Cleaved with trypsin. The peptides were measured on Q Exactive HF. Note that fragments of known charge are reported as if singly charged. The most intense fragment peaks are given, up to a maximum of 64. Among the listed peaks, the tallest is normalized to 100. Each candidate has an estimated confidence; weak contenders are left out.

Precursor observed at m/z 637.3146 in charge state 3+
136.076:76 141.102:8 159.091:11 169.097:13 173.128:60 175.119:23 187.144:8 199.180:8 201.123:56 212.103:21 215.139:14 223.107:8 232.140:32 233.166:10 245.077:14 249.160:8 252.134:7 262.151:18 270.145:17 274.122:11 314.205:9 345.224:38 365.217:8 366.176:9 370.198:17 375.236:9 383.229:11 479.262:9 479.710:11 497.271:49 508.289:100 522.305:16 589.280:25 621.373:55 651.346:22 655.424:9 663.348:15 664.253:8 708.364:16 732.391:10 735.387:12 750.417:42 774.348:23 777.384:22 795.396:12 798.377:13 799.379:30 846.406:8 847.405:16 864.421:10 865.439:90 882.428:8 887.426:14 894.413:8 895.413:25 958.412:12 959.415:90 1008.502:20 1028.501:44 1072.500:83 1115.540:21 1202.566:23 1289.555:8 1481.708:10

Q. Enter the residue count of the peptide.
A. Length: 17 residues.

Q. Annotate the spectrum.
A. y1 (175.12) | y2 (232.14) | y3 (345.22) | y4 (508.29) | y5 (621.37) | y6 (750.42) | y7 (865.44) | y8 (1028.50) | y9 (1115.54) | y10 (1202.57) | b2 (169.10) | b3 (270.15) | b4 (383.23) | b5 (497.27) | b7 (708.36) | b8 (795.40) | b9 (882.43) | b12 (1289.56) | b3-H2O (252.13) | b4-H2O (365.22) | b5-H2O (479.26) | b8-H2O (777.38) | b9-H2O (864.42) | a2 (141.10) | int. TI-CO (187.14) | int. NP (212.10) | int. TI (215.14) | int. DE (245.08) | int. PNSSYD (664.25) | Y immonium (136.08)

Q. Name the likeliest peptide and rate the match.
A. PATINPNSSYDELYIGR (confidence 0.99)

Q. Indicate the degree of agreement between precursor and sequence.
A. The calculated m/z comes out at 637.3145, for an error of +0.1 ppm.

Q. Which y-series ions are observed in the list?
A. y1, y2, y3, y4, y5, y6, y7, y8, y9 and y10.